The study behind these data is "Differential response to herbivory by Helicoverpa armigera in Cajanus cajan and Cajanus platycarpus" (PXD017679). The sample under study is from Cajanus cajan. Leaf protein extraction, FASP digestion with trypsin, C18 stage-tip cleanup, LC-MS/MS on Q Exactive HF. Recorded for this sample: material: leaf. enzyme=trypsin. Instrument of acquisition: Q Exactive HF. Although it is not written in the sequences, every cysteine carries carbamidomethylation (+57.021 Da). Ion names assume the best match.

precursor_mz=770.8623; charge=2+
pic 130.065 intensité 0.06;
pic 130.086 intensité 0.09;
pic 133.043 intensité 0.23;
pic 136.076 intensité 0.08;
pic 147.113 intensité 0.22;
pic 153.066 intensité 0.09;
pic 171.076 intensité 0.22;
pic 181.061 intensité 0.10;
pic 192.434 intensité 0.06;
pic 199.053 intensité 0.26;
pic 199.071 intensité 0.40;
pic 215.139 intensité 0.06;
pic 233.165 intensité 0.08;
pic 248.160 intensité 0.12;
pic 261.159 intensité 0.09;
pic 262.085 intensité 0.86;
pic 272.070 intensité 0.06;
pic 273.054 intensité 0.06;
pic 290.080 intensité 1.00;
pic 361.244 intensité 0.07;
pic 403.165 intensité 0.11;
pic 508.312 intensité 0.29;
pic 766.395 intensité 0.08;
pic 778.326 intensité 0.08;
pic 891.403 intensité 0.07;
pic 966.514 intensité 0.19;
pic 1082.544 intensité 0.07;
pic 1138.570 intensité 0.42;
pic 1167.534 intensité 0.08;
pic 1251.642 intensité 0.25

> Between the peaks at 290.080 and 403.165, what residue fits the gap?
A difference of 113.085 is observed; it matches leucine or isoleucine (L/I), residue mass 113.084.

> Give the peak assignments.
mz,ion
130.086,y(1)-NH3
133.043,a(1)
147.113,y(1)
215.139,internal LT
233.165,internal FL-CO
248.160,y(2)
261.159,internal FL
262.085,a(2)
272.070,b(2)-H2O
290.080,b(2)
361.244,y(3)
403.165,b(3)
508.312,y(4)
766.395,y(6)
966.514,y(8)
1138.570,y(10)
1251.642,y(11)

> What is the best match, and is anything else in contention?
CEIGDSLEEFLTK
Match confidence: 0.99
Close rivals: none in contention

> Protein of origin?
Sedoheptulose-1,7-bisphosphatase, chloroplastic (KK1_020103, A0A151U993), residues 67 to 79.

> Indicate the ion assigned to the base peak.
The peak at m/z 290.080 is b(2): the first 2 residues (CE), charge 1+.

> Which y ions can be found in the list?
y1, y2, y3, y4, y6, y8, y10 and y11.